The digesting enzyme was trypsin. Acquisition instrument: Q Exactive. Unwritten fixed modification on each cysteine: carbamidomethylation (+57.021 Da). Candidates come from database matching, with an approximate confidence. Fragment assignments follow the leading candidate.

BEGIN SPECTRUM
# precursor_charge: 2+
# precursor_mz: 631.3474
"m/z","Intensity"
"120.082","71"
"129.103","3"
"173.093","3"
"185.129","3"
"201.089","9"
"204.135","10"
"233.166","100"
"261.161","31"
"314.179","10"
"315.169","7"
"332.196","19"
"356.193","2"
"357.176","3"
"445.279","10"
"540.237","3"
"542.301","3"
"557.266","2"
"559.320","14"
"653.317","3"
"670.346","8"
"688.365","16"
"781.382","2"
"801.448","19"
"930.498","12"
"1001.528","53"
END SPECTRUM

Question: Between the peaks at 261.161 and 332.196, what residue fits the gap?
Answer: The separation is 71.035, consistent with alanine (A) at residue mass 71.037.

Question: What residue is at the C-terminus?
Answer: Lysine [K].

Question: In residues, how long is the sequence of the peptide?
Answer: A total of 11 residues.

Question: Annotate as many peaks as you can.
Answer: 120.082 (imm. F); 129.103 (y1-H2O); 173.093 (AE-CO internal); 185.129 (IA internal); 201.089 (AE internal); 204.135 (y2); 233.166 (a2); 261.161 (b2); 315.169 (y3-NH3); 332.196 (b3); 356.193 (NLQ internal); 357.176 (LEN internal); 445.279 (y4); 542.301 (y5-NH3); 559.320 (y5); 670.346 (y6-H2O); 688.365 (y6); 801.448 (y7); 930.498 (b8); 1001.528 (y9)

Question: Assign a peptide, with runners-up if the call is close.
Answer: FIAELENLQGK, probability 0.99

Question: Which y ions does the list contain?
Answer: y2, y4, y5, y6, y7 and y9.